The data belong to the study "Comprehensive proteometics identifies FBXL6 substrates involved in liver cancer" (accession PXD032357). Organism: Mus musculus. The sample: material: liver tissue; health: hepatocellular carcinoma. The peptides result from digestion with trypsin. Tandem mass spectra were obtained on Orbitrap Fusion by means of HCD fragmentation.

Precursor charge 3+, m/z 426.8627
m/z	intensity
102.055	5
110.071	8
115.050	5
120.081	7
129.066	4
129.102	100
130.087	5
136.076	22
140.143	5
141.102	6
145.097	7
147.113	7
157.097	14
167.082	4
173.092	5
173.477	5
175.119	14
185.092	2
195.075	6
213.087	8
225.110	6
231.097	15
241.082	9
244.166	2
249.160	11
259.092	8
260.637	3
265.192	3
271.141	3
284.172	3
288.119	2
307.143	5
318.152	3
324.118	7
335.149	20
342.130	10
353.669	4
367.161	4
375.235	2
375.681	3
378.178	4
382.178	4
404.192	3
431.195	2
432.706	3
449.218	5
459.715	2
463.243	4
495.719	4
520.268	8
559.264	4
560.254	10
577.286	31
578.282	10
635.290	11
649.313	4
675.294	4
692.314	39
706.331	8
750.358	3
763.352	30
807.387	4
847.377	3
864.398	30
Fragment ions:
y1+: 175.119
y2+: 335.149
y3+: 577.286
y4+: 692.314
y5+: 763.352
y5++: 382.178
y6+: 864.398
y6++: 432.706
b2+: 157.097
y4-NH3+: 675.294
y6-NH3+: 847.377
a2+: 129.102
internal-TA-CO: 145.097
internal-TA: 173.092
internal-ET-H2O: 213.087
internal-ET: 231.097
internal-EE-H2O: 241.082
internal-EE: 259.092
internal-TAD: 288.119
E immonium: 102.055
Proposed peptide: GVEETADK[+114.0429]C[+57.0215]R - 0.99
Mods: a diglycine remnant of ubiquitin on K8 and carbamidomethylation on C9
Formula: C49H83N17O21S
Explained intensity: 59%
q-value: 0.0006